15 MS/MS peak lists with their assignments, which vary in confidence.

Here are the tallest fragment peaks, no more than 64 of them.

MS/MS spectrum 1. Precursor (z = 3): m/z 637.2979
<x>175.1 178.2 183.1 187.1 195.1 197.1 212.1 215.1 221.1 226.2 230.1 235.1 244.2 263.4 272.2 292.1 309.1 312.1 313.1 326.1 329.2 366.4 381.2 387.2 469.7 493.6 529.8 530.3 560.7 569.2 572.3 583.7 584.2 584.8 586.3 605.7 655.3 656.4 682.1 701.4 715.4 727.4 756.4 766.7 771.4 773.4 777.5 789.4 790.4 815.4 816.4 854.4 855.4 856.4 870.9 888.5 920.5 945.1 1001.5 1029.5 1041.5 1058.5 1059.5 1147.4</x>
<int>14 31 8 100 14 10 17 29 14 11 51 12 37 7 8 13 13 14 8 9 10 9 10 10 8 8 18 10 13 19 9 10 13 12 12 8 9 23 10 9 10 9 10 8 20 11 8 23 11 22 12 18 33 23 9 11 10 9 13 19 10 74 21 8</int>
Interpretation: VT[+79.9663]ELDN[+0.9840]VIDGRQN[+0.9840]GVAK, 70%; alternatively VT[+79.9663]ELDN[+0.9840]VIDGRQ[+0.9840]NGVAK, 20%
The site of the modification is ambiguous.
Peaks accounted for (top candidate): 183.1 b2-H3PO4, 529.8 y10++, 569.2 b10++, 655.3 b6-H3PO4, 756.4 y7-NH3, 773.4 y7, 815.4 y15++, 1058.5 y10, 1059.5 y10 isotope

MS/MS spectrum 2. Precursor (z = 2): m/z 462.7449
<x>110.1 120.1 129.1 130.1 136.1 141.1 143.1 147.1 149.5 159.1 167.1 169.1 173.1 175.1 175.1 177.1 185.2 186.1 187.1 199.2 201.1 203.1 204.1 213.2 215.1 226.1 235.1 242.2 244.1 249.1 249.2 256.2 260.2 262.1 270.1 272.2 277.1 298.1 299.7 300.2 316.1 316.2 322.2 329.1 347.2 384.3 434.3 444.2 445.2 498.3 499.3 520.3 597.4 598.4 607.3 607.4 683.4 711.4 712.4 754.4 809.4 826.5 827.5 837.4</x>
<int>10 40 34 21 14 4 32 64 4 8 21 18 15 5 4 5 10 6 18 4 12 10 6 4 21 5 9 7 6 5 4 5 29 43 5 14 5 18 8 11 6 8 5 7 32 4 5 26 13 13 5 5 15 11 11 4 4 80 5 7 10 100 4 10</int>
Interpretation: NLRS[+79.9663]ILK as its M+1 isotope, 55%; alternatively N[+0.9840]LRS[+79.9663]ILK, 30%
A deamidated peptide is hard to tell from a heavier isotope of the unmodified one.
Peaks accounted for (top candidate): 129.1 y1-H2O, 147.1 y1, 242.2 y2-H2O, 260.2 y2, 384.3 b3, 711.4 y6-H3PO4, 712.4 y6-H3PO4 isotope, 809.4 y6

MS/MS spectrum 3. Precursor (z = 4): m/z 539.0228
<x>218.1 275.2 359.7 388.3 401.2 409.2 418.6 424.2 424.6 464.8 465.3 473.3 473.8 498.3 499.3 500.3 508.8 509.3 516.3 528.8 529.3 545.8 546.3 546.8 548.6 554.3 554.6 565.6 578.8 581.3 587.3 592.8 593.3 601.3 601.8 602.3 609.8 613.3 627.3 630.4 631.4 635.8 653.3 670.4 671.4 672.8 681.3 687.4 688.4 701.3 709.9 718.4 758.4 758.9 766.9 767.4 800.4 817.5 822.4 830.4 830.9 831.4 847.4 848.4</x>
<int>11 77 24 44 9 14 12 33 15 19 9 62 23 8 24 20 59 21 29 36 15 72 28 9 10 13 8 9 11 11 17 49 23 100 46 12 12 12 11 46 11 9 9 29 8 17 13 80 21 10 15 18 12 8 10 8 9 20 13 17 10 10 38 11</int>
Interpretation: no reliable match

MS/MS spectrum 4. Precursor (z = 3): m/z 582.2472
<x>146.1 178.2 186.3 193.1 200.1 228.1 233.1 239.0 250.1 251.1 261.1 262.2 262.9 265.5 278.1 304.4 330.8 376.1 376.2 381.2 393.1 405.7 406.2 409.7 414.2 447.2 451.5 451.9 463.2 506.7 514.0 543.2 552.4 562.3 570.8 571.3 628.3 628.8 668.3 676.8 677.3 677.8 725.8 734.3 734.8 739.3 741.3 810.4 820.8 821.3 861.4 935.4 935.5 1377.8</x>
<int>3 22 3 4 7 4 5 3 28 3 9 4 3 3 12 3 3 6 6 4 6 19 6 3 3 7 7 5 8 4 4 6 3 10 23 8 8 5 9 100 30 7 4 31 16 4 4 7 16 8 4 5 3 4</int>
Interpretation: MTKSSHGNT[+79.9663]NTN[+0.9840]LMK, 30%; alternatively MTKS[+79.9663]SHGNTNTNLMK as its M+1 isotope, 15%; alternatively MTKSSHGNTNT[+79.9663]N[+0.9840]LMK, 15%; alternatively MTKSS[+79.9663]HGNTNTN[+0.9840]LMK, 15%
Peaks accounted for (top candidate): 233.1 b2, 261.1 y2-NH3, 278.1 y2, 304.4 y5++, 451.9 y7++, 571.3 b11-H3PO4++, 628.8 b12-H3PO4++, 677.3 b12++, 734.3 b13++

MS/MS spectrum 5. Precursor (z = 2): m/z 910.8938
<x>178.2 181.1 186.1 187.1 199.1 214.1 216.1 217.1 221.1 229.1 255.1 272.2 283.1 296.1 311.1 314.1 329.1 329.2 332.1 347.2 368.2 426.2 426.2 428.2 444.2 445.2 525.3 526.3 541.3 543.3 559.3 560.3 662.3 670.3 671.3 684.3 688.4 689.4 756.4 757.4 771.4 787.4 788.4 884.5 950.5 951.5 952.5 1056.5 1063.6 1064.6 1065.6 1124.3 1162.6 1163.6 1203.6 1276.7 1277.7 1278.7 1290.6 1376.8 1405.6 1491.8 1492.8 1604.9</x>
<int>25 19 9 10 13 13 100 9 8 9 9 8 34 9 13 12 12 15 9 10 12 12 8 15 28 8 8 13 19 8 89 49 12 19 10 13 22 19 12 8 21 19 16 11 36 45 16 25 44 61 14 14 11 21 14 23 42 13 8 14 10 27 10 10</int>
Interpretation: DN[+0.9840]TNFDMLDLVN[+0.9840]IS[+79.9663]K, 85%; alternatively DNTNFDMLDLVN[+0.9840]IS[+79.9663]K as its M+1 isotope, 10%
A deamidated peptide is hard to tell from a heavier isotope of the unmodified one.
PTMs: deamidation on N2, deamidation on N12 and phosphorylation on S14
Error: +7.9 ppm
Peaks accounted for (top candidate): 214.1 b2-NH3, 216.1 y2-H3PO4, 296.1 y2-H2O, 314.1 y2 or b3-H2O, 329.2 y3-H3PO4, 332.1 b3, 426.2 y7-H2O++, 428.2 b4-H2O, 444.2 y4-H3PO4, 445.2 y4-H3PO4 isotope, 525.3 y4-NH3, 543.3 y5-H3PO4, 688.4 y11++, 771.4 y7-H3PO4, 884.5 y8-H3PO4, 1277.7 y11-H3PO4, 1278.7 y11-H3PO4 isotope

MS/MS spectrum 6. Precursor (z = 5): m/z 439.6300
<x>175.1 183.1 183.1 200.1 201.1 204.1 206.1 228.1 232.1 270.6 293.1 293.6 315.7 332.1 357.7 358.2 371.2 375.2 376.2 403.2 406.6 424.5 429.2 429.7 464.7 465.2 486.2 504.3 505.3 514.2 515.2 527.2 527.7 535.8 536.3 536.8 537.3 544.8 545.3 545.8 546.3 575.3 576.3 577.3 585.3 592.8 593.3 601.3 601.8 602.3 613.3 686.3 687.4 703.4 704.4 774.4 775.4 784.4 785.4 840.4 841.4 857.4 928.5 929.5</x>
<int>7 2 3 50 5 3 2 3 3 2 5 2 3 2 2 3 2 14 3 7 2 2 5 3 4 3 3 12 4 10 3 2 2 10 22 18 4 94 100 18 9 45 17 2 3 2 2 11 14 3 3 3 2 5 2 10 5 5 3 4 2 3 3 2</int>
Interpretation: NFGIRIST[+79.9663]HAIEETIGISR, 45%; alternatively NFGIRIS[+79.9663]THAIEETIGISR, 40%; alternatively NFGIRISTHAIEET[+79.9663]IGISR, 5%
The site of the modification is ambiguous.
Peaks accounted for (top candidate): 175.1 y1, 375.2 y3, 376.2 y3 isotope, 535.8 y10-H2O++, 536.8 y14+++ or y10-NH3++, 544.8 y10++

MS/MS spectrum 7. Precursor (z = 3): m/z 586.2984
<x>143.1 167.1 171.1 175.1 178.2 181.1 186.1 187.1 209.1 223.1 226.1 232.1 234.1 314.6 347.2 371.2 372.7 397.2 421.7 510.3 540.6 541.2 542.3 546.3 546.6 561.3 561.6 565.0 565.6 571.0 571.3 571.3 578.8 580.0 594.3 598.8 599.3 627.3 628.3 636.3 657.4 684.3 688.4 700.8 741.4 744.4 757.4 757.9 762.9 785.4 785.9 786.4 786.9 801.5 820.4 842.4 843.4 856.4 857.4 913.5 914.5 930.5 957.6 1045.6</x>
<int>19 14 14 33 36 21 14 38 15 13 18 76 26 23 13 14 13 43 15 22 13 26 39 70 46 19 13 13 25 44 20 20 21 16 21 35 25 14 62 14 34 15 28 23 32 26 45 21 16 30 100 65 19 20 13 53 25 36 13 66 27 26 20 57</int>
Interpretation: GQ[+0.9840]LLKSIC[+57.0215]VSLS[+79.9663]GVSK, 65%; alternatively GQ[+0.9840]LLKSIC[+57.0215]VSLSGVS[+79.9663]K, 15%; alternatively GQ[+0.9840]LLKSIC[+57.0215]VS[+79.9663]LSGVSK, 15%
The site of the modification is ambiguous.
Peaks accounted for (top candidate): 167.1 y3++, 187.1 b2, 234.1 y2, 314.6 b6++, 371.2 b7++, 541.2 b5, 565.6 y10++, 628.3 b6, 684.3 b12++, 741.4 b7, 757.4 y7, 762.9 b14++, 785.9 y14++, 801.5 y15-H3PO4++, 856.4 y8, 857.4 y8 isotope

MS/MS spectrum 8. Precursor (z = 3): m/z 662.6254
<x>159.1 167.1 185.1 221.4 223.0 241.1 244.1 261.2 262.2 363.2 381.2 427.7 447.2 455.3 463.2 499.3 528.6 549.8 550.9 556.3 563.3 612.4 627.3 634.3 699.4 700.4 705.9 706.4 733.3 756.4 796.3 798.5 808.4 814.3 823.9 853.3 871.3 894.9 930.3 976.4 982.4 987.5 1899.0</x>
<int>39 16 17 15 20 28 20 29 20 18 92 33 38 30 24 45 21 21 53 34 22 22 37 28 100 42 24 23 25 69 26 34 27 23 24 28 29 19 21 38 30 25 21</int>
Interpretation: SENNNQ[+0.9840]N[+0.9840]NSIIEKT[+79.9663]GNK, 10%; alternatively SENNN[+0.9840]QN[+0.9840]NSIIEKT[+79.9663]GNK, 10%; alternatively SENNN[+0.9840]Q[+0.9840]NNSIIEKT[+79.9663]GNK, 10%; alternatively SENNNQ[+0.9840]NN[+0.9840]SIIEKT[+79.9663]GNK, 5%
The site of the modification is ambiguous.
Peaks accounted for (top candidate): 223.0 b4++, 244.1 y2-NH3, 261.2 y2, 499.3 y4, 627.3 y5, 756.4 y6, 814.3 b15-H3PO4++, 871.3 b16-H3PO4++, 982.4 y8, 1899.0 y16

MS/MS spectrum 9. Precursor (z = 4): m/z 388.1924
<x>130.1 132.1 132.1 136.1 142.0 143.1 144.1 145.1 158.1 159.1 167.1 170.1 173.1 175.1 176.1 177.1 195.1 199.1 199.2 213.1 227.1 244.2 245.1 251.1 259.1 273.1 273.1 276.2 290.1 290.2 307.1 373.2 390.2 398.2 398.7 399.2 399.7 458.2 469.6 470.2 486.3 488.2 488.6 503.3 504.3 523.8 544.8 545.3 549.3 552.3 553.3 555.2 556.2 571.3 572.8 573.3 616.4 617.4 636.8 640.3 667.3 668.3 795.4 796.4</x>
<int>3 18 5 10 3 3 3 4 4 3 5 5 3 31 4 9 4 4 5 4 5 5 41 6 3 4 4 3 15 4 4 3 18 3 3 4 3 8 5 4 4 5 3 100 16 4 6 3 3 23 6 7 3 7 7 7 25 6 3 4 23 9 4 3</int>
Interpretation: no peptide assigned

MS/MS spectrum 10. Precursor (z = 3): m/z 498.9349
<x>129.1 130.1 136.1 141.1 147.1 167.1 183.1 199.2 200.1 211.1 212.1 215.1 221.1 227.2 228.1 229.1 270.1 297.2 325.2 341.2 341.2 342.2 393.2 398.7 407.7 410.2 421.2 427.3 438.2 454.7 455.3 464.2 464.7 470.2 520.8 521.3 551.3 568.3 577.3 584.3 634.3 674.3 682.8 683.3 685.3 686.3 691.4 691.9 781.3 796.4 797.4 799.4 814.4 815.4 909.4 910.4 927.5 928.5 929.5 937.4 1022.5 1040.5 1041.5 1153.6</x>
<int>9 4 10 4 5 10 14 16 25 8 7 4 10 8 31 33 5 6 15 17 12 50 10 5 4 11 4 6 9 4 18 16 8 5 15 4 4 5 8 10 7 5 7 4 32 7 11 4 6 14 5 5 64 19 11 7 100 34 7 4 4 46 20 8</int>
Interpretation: not identified

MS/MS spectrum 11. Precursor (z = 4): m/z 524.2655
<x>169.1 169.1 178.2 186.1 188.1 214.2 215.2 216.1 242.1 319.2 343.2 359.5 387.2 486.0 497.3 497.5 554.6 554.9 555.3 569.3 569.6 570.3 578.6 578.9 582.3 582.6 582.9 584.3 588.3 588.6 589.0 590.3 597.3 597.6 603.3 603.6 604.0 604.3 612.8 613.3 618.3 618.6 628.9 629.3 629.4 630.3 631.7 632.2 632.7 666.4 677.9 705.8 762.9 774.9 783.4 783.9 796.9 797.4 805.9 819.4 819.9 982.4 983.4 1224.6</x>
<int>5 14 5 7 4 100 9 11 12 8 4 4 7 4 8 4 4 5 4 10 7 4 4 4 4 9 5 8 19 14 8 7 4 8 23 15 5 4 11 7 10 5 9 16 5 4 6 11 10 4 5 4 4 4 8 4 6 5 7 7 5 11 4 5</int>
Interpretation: unassigned

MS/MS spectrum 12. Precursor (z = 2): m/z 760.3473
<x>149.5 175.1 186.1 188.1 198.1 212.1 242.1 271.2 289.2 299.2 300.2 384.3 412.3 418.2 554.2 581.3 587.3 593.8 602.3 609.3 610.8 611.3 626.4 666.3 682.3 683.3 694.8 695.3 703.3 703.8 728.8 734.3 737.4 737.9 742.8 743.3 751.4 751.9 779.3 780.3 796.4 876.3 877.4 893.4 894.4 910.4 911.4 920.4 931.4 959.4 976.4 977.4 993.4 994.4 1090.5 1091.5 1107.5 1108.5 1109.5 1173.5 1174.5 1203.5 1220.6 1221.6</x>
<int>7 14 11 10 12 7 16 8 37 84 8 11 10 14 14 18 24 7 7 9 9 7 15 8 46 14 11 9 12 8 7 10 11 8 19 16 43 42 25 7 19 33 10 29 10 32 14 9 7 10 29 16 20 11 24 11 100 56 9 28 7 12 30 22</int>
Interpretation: DAIINVDT[+79.9663]LT[+79.9663]R[+0.9840]K, 90%; alternatively DAIIN[+0.9840]VDT[+79.9663]LT[+79.9663]RK, 5%
The site of the modification is ambiguous.
PTMs: phosphorylation on T8, phosphorylation on T10 and citrullination on R11
Error: +4.5 ppm
Peaks accounted for (top candidate): 300.2 b3, 554.2 y8++, 581.3 y4-NH3, 609.3 b6-NH3, 610.8 y9++, 626.4 b6, 751.4 p-H2O++, 779.3 y5, 780.3 y5 isotope, 796.4 y6-H3PO4, 894.4 y6, 976.4 y7-NH3, 977.4 y7-NH3 isotope, 993.4 y7, 994.4 y7 isotope, 1090.5 y8-NH3, 1091.5 y8-NH3 isotope, 1107.5 y8, 1108.5 y8 isotope, 1203.5 y9-NH3, 1220.6 y9, 1221.6 y9 isotope

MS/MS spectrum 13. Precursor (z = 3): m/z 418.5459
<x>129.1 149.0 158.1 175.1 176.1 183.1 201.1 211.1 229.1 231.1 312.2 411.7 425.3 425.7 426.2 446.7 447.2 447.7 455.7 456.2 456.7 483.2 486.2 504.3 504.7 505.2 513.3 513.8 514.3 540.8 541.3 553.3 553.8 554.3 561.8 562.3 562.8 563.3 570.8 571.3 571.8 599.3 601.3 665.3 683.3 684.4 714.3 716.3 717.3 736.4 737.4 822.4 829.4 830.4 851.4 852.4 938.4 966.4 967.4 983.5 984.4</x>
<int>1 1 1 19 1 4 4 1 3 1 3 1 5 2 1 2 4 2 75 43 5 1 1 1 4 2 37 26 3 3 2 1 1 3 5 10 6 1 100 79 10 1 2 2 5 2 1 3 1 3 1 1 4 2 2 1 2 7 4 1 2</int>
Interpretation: TKIIN[+0.9840]NS[+79.9663]NIR, 60%; alternatively TKIINNS[+79.9663]NIR as its M+1 isotope, 15%
Peaks accounted for (top candidate): 175.1 y1, 447.2 y7-H2O++, 455.7 y7++, 554.3 b5-NH3, 571.3 b5, 683.3 y5, 684.4 y5 isotope, 966.4 b8, 967.4 b8 isotope

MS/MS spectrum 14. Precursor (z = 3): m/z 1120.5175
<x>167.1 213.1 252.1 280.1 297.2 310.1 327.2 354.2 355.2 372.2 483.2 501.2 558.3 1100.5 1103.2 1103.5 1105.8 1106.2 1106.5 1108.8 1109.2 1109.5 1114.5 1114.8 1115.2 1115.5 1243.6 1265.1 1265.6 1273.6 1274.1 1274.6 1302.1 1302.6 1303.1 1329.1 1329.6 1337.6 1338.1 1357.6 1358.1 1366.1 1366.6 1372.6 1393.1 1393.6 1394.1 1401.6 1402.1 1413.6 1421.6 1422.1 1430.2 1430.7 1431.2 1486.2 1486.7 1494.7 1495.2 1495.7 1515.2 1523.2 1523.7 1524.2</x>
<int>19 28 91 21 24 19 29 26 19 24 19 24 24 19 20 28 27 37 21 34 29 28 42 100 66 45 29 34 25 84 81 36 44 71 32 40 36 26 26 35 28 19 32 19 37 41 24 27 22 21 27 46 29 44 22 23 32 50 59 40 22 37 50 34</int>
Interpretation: no confident match

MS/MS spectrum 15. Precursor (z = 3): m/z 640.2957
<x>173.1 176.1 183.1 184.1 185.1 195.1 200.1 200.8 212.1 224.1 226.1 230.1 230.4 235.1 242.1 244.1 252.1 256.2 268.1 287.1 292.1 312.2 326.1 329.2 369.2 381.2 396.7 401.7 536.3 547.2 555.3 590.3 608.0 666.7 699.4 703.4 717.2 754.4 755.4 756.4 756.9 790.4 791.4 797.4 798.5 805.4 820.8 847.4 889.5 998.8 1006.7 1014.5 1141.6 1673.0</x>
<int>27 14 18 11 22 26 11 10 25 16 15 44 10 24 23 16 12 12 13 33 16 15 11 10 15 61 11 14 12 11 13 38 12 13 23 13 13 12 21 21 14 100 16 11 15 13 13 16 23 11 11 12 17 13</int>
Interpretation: QLSIMSYNT[+79.9663]YTNIYK, 35%; alternatively QLSIMS[+79.9663]YNTYTNIYK, 20%; alternatively QLSIMSYNTYT[+79.9663]NIYK, 20%
The site of the modification is ambiguous.
Peaks accounted for (top candidate): 212.1 y3++, 224.1 b2-H2O, 242.1 b2, 287.1 b5++, 292.1 y2-H2O, 312.2 b3-NH3, 329.2 b3, 555.3 b5-H2O, 608.0 p-H3PO4+++, 756.4 b13-H3PO4++, 790.4 y13-H3PO4++, 805.4 b13++ or b7-H2O

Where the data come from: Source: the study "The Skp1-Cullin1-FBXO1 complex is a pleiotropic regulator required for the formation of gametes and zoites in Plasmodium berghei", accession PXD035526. This one is from Plasmodium berghei anka. Expect fragment mass errors of up to 0.5 m/z.